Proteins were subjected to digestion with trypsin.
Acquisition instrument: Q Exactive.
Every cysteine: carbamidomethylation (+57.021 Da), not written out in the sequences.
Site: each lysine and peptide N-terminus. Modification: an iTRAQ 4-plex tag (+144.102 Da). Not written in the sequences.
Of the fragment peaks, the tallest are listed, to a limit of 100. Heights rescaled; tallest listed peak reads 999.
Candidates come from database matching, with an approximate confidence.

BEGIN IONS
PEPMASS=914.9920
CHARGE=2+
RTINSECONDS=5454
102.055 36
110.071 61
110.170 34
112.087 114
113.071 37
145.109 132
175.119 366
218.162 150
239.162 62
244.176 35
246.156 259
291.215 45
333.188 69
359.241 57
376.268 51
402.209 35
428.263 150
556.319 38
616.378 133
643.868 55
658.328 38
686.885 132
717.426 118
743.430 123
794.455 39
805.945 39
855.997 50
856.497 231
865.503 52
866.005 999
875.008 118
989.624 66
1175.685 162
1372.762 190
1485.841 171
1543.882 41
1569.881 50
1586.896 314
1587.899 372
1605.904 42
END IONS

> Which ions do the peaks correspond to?
y(1) +R 175.12; y(3) +SA 333.19; y(6) +GLL 616.38; y(7) +T 717.43; y(8) +K 989.62; y(10) +GE 1175.69; b(1) +T 246.16; b(2) +L 359.24; y(11)-17^2 643.87; y(12)-98 1372.76; y(12)-98^2 686.89; b(3)-98 428.26; b(4)-98 556.32; b(12)-98 1485.84; b(12)-98^2 743.43; a(1) 218.16; precursor-98^2 866.01; imm. E 102.06; imm. R-17 112.09; cleaved tag 145.11

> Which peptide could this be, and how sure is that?
TLS(+79.97)QGEKTGLLSAR
Confidence in the match: confident

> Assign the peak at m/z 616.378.
m/z 616.378 is due to y(6), that is, the last 6 residues (GLLSAR), charge 1+.

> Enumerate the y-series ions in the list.
y1, y3, y6, y7, y8 and y10.

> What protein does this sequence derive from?
Pleckstrin homology domain-containing family A member 7 (Plekha7, Q3UIL6), residues 1091 to 1104.